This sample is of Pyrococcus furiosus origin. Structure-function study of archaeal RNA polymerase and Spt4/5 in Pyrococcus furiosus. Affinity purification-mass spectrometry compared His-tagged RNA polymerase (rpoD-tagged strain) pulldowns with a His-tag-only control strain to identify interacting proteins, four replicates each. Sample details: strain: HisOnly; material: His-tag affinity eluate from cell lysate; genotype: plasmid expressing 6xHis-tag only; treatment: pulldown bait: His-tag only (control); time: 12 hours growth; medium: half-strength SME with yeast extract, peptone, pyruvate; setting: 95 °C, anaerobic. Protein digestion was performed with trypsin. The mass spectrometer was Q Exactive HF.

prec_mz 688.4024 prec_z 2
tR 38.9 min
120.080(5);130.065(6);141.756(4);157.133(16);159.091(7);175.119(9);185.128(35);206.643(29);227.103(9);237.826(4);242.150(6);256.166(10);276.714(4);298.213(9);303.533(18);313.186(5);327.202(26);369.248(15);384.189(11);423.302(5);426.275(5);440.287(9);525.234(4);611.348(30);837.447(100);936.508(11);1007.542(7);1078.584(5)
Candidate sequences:
1. ALLAAVPEPIPER (high)
Molecular formula: C63H106N16O18
Calculated mass: 1374.7871 Da
Error: +2.3 ppm
Bond coverage: 7 of 12
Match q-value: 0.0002
Taxon: Pyrococcus furiosus
Order not fixed by the main ion series: A1-L2, P7-E8, P9-E12
Peak identities:
  175.119 y1
  611.348 y5
  837.447 y7
  936.508 y8
  1007.542 y9
  1078.584 y10
  185.128 b2
  298.213 b3
  369.248 b4
  440.287 b5
  384.189 y3-NH3
  157.133 a2
  227.103 int PE
  242.150 int AAV
  256.166 int LAA